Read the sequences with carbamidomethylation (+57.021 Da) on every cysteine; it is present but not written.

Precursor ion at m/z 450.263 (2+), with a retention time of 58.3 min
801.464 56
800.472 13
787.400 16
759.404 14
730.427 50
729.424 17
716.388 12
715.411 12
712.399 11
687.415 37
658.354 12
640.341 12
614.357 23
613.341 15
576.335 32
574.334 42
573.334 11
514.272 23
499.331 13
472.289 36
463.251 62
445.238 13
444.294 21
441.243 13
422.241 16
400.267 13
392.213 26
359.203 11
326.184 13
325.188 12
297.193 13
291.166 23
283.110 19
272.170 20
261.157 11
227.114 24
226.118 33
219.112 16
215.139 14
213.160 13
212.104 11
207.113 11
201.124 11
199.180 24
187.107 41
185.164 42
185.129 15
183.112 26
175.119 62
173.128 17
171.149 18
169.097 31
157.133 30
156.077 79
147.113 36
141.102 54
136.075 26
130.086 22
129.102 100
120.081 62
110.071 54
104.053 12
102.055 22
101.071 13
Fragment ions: {"y1 +K": 147.113, "y3 +GS": 291.166, "y4 +T": 392.213, "y5 +A": 463.251, "y6 +I": 576.335, "y1-18": 129.102, "y1-17": 130.086, "y5-18": 445.238, "a2": 183.112, "immonium Q": 101.071}
Possible sequences:
- [-17.0265]-QVIIATGSK, 90%
Elemental formula: C40H70N10O13 | Theoretical neutral mass: 898.5124 Da | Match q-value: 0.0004 | Observed mass: 898.511 Da

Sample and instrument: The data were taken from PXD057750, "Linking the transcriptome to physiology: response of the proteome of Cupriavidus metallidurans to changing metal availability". Taxonomy: Cupriavidus metallidurans CH34. Sample details: medium: Tris-buffered mineral salt medium with sodium gluconate. The digesting enzyme was trypsin. Data were collected with HCD fragmentation on Orbitrap Exploris 480.